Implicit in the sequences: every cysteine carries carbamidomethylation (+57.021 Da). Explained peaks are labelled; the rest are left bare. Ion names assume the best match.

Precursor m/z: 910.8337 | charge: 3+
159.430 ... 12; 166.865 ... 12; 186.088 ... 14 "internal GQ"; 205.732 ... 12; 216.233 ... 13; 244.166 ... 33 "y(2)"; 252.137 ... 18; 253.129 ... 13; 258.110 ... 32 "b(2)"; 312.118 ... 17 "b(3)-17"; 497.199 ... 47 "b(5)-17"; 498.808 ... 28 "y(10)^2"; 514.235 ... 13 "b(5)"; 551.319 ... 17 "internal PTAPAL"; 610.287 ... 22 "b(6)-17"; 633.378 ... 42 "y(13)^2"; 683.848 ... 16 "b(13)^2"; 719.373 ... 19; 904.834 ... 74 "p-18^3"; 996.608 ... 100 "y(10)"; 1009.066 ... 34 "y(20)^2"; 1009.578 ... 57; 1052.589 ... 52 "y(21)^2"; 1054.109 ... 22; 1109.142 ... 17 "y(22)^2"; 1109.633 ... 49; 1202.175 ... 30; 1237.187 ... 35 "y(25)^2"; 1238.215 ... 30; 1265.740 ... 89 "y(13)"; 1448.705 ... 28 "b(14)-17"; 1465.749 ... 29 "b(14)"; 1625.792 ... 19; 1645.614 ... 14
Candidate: QEAGQISPNRPTSVPTAPALSSIIAPK (prob. 90%)
Modifications: none
Calculated monoisotopic mass: 2729.4712 Da
Mass error: +3.0 ppm
Stretches of unproven order: Q1-E2, A3-Q5, P8-S13, P15-A17, P18-A25, P26-K27

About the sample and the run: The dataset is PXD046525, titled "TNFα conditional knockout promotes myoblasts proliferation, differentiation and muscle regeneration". Species of origin: Mus musculus. Conditions of this sample: material: primary myoblasts; genotype: floxed control (Tnf flox); time: 2 days differentiation; extract: cytoplasmic protein fraction. Digestion of the proteins employed trypsin. MS instrument: Orbitrap Exploris 480 | fragmentation: HCD.